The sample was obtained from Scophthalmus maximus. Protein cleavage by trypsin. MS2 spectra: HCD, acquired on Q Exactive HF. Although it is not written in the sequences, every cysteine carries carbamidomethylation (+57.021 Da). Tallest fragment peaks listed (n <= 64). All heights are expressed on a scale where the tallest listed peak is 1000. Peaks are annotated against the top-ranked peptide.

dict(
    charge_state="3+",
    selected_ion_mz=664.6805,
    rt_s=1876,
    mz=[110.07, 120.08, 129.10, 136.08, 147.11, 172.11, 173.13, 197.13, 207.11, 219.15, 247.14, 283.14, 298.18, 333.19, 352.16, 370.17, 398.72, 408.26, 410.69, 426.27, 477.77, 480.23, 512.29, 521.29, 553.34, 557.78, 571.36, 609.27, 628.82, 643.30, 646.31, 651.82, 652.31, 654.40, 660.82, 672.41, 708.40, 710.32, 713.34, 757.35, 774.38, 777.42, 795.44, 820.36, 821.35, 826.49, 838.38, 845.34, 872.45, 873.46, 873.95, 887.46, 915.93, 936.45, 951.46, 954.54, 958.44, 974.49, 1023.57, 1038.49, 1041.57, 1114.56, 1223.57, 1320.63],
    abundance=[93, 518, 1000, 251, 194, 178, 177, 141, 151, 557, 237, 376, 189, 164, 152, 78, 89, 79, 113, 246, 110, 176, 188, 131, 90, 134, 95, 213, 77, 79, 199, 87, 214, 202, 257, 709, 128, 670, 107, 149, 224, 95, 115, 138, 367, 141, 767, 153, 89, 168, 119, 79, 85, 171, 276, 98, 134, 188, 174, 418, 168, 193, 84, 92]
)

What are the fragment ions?
129.10 [y1-18], 838.38 [y6], 672.41 [b6], 710.32 [y5], 219.15 [a2], 120.08 [imm(F)], 1038.49 [y8], 283.14 [int. PGQ], 821.35 [y6-17], 951.46 [y7], 660.82 [y11^2], 426.27 [int. KPVT], 247.14 [b2], 774.38 [y6-64], 652.31 [y11-17^2], 609.27 [y4], 654.40 [b6-18], 147.11 [y1], 298.18 [int. PVT], 974.49 [y8-64], 480.23 [y3], 1023.57 [b10-18], 1041.57 [b10], 873.46 [y15^2], 333.19 [y2], 197.13 [int. PV], 826.49 [b8], 820.36 [y6-18], 521.29 [b10^2], 410.69 [y6-18^2], 477.77 [b9^2], 954.54 [b9], 571.36 [b5], 1320.63 [y11], 651.82 [y11-18^2], 1223.57 [y10], 887.46 [y7-64], 370.17 [int. PGQS], 628.82 [y11-64^2]

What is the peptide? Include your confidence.
* FVKPVTPGQSLQTEM(ox)WK (prob. 99%)

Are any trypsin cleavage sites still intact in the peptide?
The peptide contains none.

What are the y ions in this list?
y1, y2, y3, y4, y5, y6, y7, y8, y10, y11 and y15.

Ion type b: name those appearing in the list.
b2, b5, b6, b8, b9 and b10.